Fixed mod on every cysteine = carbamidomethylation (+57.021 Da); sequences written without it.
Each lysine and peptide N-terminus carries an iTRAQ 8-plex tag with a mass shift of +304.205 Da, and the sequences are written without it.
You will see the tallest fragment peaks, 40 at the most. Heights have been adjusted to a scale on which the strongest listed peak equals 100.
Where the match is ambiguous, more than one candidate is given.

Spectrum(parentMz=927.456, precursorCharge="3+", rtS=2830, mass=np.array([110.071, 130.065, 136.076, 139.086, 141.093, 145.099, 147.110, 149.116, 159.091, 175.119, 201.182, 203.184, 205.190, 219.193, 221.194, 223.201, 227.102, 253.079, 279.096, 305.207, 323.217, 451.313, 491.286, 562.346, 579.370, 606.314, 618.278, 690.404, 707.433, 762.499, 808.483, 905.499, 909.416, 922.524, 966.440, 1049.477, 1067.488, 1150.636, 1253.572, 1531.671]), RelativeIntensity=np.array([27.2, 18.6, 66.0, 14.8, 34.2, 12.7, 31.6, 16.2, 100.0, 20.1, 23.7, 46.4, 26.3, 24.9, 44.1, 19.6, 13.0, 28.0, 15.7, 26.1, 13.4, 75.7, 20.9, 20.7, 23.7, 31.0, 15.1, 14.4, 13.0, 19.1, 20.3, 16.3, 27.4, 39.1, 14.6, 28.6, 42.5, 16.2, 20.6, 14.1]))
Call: WDSTDGTWYDVDINTQQK
Confidence: near certain
Alternative assignments: none
PTMs: only the fixed ones
Bond coverage: 13 of 17
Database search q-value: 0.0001
Species: Penaeus vannamei
Cleavage: one end was not made by the enzyme
Order taken from the database: S3-D5, Y9-D10, D12-I13
Peak assignments: 451.313 is y1; 579.370 is y2; 707.433 is y3; 808.483 is y4; 922.524 is y5; 1150.636 is y7; 491.286 is b1; 606.314 is b2; 909.416 is b5; 966.440 is b6; 1067.488 is b7; 1253.572 is b8; 1531.671 is b10; 562.346 is y2-NH3; 690.404 is y3-NH3; 905.499 is y5-NH3; 1049.477 is b7-H2O; 279.096 is internal-YD; 136.076 is imm. Y; 159.091 is imm. W

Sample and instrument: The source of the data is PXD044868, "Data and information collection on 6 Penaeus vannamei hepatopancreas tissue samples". Sampled organism(s): Penaeus vannamei. The sample: material: hepatopancreas; treatment: white spot syndrome virus infection; time: 12 h post infection. The digestion used trypsin. Data acquired on Q Exactive HF.